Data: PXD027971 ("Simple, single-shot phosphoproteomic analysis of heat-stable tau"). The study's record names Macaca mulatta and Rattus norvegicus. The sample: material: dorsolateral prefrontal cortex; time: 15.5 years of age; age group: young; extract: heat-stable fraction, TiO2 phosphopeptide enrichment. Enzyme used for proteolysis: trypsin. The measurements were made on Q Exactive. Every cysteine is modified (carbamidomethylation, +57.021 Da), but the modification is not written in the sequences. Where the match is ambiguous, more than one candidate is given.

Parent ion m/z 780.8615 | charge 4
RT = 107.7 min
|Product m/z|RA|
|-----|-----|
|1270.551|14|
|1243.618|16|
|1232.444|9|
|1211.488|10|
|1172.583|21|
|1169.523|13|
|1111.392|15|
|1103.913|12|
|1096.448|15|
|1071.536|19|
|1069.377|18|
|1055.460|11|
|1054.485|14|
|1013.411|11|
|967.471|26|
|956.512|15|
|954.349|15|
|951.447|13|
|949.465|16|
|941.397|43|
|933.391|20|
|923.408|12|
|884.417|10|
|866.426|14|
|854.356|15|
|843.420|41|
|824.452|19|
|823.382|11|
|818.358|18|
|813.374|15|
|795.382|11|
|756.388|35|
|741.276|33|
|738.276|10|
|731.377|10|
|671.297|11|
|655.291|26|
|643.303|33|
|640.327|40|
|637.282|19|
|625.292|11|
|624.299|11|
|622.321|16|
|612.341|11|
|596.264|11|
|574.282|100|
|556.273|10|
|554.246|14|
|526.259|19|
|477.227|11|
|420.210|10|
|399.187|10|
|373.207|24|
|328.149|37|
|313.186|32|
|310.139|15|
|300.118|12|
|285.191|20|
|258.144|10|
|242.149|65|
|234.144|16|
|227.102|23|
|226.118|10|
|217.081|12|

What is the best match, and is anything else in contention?
AGLAPETPETPAGASETAQATDLSLS[+79.9663]PGGESK
How sure: 0.99
Other candidates: none

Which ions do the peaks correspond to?
217.081 -> SE internal, 226.118 -> PAG internal, 227.102 -> PE internal, 234.144 -> y2, 242.149 -> b3, 285.191 -> a4, 310.139 -> PET-18 internal, 313.186 -> b4, 328.149 -> PET internal, 399.187 -> APET internal, 420.210 -> y4, 477.227 -> y5, 554.246 -> PETPE internal, 556.273 -> y6-18, 574.282 -> y6, 622.321 -> b7-18, 640.327 -> b7, 643.303 -> y7-98, 655.291 -> PETPET internal, 671.297 -> y13(2+), 741.276 -> y7, 756.388 -> y8-98, 843.420 -> y9-98, 854.356 -> y8, 866.426 -> b9, 941.397 -> y9, 949.465 -> b10-18, 956.512 -> y10-98, 967.471 -> b10, 1054.485 -> y10, 1071.536 -> y11-98, 1172.583 -> y12-98, 1243.618 -> y13-98, 1270.551 -> y12

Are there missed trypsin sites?
There are none.

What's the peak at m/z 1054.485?
The peak at m/z 1054.485 is assigned to y10, which represents the last 10 residues (LSLSPGGESK), charge 1+.